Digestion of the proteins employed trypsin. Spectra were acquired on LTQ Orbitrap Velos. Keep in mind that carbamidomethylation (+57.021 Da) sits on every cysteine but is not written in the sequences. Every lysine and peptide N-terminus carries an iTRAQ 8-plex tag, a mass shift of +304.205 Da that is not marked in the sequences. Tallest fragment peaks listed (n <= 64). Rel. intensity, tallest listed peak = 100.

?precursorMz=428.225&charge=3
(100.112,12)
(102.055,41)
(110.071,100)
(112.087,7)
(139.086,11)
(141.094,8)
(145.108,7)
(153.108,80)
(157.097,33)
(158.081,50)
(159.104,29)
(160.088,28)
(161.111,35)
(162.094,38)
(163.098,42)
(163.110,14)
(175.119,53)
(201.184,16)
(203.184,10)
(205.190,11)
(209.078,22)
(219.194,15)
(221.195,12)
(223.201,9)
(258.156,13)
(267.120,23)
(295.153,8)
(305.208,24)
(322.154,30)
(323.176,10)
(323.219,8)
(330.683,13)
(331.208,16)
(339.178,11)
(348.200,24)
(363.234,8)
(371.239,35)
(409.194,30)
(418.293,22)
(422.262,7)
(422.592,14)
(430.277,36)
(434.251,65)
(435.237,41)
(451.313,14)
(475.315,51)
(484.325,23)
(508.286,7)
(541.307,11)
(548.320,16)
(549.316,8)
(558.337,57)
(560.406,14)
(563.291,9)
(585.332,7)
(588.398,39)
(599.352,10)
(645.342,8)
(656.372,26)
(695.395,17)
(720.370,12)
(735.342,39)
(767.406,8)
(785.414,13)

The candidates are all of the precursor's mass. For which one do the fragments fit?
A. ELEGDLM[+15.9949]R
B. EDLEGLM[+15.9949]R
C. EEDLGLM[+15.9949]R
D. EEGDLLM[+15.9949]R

EEGDLLM[+15.9949]R, choice D.

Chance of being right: 99%
Peak identities: 102.06 is imm E, 112.09 is imm R-NH3, 175.12 is y1, 258.16 is y2-CH4SO, 322.15 is y2, 323.18 is y5-H2O²⁺, 371.24 is y3-CH4SO, 434.25 is b1, 435.24 is y3, 484.33 is y4-CH4SO, 548.32 is y4, 563.29 is b2, 599.35 is y5-CH4SO, 645.34 is y5-H2O, 656.37 is y6-CH4SO, 720.37 is y6, 735.34 is b4, 785.41 is y7-CH4SO